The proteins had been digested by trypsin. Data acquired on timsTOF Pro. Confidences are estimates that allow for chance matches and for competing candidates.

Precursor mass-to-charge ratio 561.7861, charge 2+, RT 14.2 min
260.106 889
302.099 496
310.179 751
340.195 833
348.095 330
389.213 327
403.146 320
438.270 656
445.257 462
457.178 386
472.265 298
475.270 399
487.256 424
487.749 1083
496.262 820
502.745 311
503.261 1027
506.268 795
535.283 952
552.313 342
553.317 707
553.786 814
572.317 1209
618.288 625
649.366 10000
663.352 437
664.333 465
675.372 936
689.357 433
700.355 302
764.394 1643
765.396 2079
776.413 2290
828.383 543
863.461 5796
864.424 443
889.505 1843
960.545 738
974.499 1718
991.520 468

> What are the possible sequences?
MQVDPNKYK [near certain, 99%]

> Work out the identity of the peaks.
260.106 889 b2
302.099 496 unknown
310.179 751 y2
340.195 833 PNK internal
348.095 330 unknown
389.213 327 unknown
403.146 320 unknown
438.270 656 y3
445.257 462 unknown
457.178 386 b4-NH3
472.265 298 unknown
475.270 399 unknown
487.256 424 y8-H2O++
487.749 1083 y8-NH3++
496.262 820 y8++
502.745 311 unknown
503.261 1027 PNKY internal
506.268 795 unknown
535.283 952 y4-NH3
552.313 342 y4
553.317 707 unknown
553.786 814 unknown
572.317 1209 unknown
618.288 625 unknown
649.366 10000 y5
663.352 437 unknown
664.333 465 unknown
675.372 936 unknown
689.357 433 unknown
700.355 302 unknown
764.394 1643 y6
765.396 2079 unknown
776.413 2290 unknown
828.383 543 unknown
863.461 5796 y7
864.424 443 unknown
889.505 1843 unknown
960.545 738 unknown
974.499 1718 y8-NH3
991.520 468 y8

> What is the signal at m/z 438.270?
m/z 438.270 = y3; the last 3 residues (KYK), charge 1+.